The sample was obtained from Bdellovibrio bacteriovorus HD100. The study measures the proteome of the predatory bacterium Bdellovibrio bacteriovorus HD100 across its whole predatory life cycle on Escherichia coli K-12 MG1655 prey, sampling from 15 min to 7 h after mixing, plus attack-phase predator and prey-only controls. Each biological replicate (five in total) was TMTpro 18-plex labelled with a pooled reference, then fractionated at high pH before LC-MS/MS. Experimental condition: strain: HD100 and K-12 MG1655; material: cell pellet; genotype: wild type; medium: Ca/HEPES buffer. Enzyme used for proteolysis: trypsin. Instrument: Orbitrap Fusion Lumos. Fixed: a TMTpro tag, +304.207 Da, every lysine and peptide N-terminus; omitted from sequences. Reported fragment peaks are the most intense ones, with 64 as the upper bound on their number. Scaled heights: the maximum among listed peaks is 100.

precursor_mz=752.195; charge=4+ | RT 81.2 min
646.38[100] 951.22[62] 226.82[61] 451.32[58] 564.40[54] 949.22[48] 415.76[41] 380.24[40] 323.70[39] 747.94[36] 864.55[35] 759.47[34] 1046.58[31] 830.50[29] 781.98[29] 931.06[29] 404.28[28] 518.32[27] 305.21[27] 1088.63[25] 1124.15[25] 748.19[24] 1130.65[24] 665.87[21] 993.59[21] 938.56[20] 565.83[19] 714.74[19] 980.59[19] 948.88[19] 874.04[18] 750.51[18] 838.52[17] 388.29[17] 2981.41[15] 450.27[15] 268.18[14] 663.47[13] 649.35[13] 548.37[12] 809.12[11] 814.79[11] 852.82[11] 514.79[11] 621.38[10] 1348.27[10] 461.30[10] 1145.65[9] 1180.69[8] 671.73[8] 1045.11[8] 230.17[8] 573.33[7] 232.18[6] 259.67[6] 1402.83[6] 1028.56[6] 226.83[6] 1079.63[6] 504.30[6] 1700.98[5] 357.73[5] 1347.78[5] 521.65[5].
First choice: VNQLASEVNALKHENSVLK (confidence 99%)
Elemental formula: C114[13C]21H228N30[15N]6O39
Calculated monoisotopic mass: 3004.7491 Da
Matched intensity: 61%
Protein match: Flagellar motor switch protein FliG C-terminal domain-containing protein (B9G79_14110, A0A1Z3NB04)
Protein's organism: Bdellovibrio bacteriovorus
Measured neutral mass: 3004.751 Da
Interpreted peaks: 451.32 is y1; 564.40 is y2; 663.47 is y3; 750.51 is y4; 864.55 is y5; 993.59 is y6; 1130.65 is y7; 565.83 is y7(2+); 781.98 is y8(2+); 521.65 is y8(3+); 838.52 is y9(2+); 874.04 is y10(2+); 931.06 is y11(2+); 980.59 is y12(2+); 1045.11 is y13(2+); 1088.63 is y14(2+); 1124.15 is y15(2+); 1180.69 is y16(2+); 404.28 is b1; 518.32 is b2; 646.38 is b3; 759.47 is b4; 830.50 is b5; 1046.58 is b7; 1145.65 is b8; 938.56 is b12(2+); 671.73 is b13(3+); 714.74 is b14(3+); 814.79 is b17(3+); 1079.63 is y14-H2O(2+); 1028.56 is b7-H2O; 747.94 is parent-NH3(4+); 305.21 is tag ion; 748.19 is parent-NH3(4+) iso1